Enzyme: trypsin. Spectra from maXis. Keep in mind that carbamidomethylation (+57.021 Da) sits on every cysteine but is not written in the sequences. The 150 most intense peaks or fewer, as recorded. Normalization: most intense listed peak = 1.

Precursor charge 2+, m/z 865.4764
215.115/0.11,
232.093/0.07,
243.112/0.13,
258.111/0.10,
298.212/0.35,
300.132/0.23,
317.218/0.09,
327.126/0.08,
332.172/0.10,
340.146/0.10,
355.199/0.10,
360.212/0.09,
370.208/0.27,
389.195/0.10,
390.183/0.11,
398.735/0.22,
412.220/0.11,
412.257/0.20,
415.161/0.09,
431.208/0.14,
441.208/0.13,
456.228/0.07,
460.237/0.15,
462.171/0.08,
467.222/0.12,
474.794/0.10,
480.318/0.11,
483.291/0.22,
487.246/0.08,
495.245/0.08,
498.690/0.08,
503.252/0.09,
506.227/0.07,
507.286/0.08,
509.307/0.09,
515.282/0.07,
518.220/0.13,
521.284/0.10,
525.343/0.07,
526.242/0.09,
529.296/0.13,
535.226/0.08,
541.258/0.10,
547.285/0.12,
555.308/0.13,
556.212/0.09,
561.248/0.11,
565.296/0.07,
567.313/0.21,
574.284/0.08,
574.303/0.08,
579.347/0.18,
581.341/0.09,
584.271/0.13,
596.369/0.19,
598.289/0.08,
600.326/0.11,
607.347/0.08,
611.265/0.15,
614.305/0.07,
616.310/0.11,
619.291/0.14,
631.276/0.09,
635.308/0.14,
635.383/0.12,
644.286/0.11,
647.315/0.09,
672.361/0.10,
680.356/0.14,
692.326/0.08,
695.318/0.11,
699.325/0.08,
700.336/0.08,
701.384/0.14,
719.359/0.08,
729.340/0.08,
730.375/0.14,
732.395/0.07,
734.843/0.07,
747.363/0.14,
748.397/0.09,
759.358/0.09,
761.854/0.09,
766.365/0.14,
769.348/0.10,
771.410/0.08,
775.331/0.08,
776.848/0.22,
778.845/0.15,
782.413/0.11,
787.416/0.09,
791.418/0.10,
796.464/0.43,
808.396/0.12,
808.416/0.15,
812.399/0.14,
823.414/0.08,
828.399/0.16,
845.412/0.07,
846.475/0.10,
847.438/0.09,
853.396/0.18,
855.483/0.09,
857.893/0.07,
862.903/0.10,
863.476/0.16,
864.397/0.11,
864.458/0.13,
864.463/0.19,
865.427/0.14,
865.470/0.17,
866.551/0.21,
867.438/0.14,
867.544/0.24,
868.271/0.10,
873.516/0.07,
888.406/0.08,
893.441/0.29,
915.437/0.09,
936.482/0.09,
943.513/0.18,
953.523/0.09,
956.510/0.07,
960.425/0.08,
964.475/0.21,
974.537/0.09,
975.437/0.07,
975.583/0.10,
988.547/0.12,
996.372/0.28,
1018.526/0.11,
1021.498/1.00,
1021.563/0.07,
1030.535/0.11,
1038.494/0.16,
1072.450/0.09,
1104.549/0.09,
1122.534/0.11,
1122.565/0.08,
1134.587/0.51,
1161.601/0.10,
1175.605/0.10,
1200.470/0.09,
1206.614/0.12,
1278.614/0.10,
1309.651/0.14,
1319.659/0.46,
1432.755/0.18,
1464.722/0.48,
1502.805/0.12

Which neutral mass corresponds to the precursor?
The value is 1728.938 Da, the product of (m/z − 1.00728) and 2.

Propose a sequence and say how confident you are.
IAILNALGAYYSYLGK - 99%

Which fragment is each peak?
298.212	b3+
317.218	y3+
412.257	internal AILN
525.343	b5+
567.313	y5+
579.347	b6-NH3+
730.375	y6+
893.441	y7+
964.475	y8+
1021.498	y9+
1134.587	y10+
1319.659	y12+
1432.755	y13+

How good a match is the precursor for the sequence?
Calculated m/z: 865.4798; error: -3.9 ppm.

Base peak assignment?
The m/z 1021.498 peak is y9+, meaning the last 9 residues (GAYYSYLGK), charge 1+.